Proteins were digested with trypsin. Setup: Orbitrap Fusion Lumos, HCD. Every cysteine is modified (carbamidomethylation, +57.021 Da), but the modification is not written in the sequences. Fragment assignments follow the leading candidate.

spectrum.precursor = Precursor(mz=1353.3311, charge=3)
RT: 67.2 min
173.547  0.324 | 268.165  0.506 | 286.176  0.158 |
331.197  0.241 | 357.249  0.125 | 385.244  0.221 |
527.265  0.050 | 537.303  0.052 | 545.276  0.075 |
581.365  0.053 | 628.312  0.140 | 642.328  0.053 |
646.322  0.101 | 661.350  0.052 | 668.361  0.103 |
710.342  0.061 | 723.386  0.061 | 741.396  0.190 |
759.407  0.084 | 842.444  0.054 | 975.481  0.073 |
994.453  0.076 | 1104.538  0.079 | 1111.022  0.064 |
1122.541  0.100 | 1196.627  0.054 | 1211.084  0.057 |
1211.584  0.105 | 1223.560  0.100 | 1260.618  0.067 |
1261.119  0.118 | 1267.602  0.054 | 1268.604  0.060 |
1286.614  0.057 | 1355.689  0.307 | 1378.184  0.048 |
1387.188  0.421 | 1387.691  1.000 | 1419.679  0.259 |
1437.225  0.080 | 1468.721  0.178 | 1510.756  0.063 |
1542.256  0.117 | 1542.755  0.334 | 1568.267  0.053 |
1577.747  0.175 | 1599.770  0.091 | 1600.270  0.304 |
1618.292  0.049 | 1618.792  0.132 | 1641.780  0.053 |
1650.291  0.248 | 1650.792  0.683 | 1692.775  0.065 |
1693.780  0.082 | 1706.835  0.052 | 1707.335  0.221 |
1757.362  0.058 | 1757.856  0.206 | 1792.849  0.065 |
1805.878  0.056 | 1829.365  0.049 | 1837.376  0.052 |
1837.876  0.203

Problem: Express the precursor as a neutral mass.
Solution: The calculation (m/z − 1.00728) × 3 returns 4056.971 Da.

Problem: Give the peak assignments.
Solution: y26²⁺ M+1 at 1387.691; y30²⁺ M+1 at 1650.792; b3-H2O at 268.165; y26²⁺ at 1387.188; y28²⁺ M+1 at 1542.755; y13-CH4SO at 1355.689; y29²⁺ M+1 at 1600.270; y13 at 1419.679; y30²⁺ at 1650.291; y3 at 331.197; b4 at 385.244; y32²⁺ M+1 at 1757.856; y33²⁺ M+1 at 1837.876; b7-H2O at 741.396; y15 at 1577.747; b3 at 286.176; b6-H2O at 628.312; y30-CH4SO²⁺ M+1 at 1618.792; a4 at 357.249; b23-NH3²⁺ at 1261.119; y28²⁺ at 1542.256; y22²⁺ M+1 at 1211.584; b6 at 646.322; y11 at 1223.560; b10 at 1122.541; y29²⁺ at 1599.770; b7 at 759.407; y16 M+1 at 1693.780; b10-H2O at 1104.538; y9 at 994.453; b5 at 545.276; b9 at 975.481; y23²⁺ at 1260.618; y16 at 1692.775; y20²⁺ at 1111.022; y13²⁺ at 710.342; b11-H2O M+1 at 1268.604; y32²⁺ at 1757.362; y22²⁺ at 1211.084; b8-H2O at 842.444; b11-H2O at 1267.602; y30-NH3²⁺ at 1641.780; y33²⁺ at 1837.376; y6 at 661.350; y31²⁺ at 1706.835; b5-H2O at 527.265; y30-CH4SO²⁺ at 1618.292; y26-H2O²⁺ at 1378.184

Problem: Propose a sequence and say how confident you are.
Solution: ATLVCTITDFYPGVVTVDWKVDGTPVTQGM(+15.99)ETTQPSK
Match confidence: very strong

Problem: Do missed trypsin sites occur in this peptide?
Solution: 1 left uncut: after K20.

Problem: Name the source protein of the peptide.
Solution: Ig lambda-1 chain C region (P01843), residues 23 to 59; the same sequence is also encoded elsewhere (other genes: 4).

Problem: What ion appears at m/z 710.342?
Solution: The peak at m/z 710.342 comes from y13²⁺, that is, the last 13 residues (PVTQGMETTQPSK), charge 2+.